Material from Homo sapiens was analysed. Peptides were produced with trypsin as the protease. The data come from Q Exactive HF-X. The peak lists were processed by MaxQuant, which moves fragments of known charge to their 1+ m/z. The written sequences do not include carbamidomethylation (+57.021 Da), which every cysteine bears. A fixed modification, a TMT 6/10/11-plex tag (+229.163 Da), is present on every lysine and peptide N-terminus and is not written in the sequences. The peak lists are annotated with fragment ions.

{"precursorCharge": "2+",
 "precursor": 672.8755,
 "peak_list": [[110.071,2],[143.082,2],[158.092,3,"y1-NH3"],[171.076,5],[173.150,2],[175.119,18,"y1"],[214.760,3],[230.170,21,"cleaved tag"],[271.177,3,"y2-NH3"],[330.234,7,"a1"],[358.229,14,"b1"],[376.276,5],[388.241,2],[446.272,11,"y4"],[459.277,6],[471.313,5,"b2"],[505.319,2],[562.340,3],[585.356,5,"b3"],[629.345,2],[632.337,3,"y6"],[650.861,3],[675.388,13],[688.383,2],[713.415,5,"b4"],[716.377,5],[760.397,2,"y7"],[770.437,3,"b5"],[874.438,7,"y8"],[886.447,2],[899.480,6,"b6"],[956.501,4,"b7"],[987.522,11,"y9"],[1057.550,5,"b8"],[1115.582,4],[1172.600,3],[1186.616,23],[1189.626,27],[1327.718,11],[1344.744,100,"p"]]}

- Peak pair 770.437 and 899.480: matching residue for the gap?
  A residue mass of 129.043, that of glutamate (E), matches the observed gap of 129.043.

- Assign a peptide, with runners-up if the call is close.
  QLNQGEGTIR
Assignment confidence: firm

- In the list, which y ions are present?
  y1, y4, y6, y7, y8 and y9.

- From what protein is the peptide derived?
  Dual adapter for phosphotyrosine and 3-phosphotyrosine and 3-phosphoinositide (DAPP1, Q9UN19), residues 264 to 273.

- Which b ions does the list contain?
  b1, b2, b3, b4, b5, b6, b7 and b8.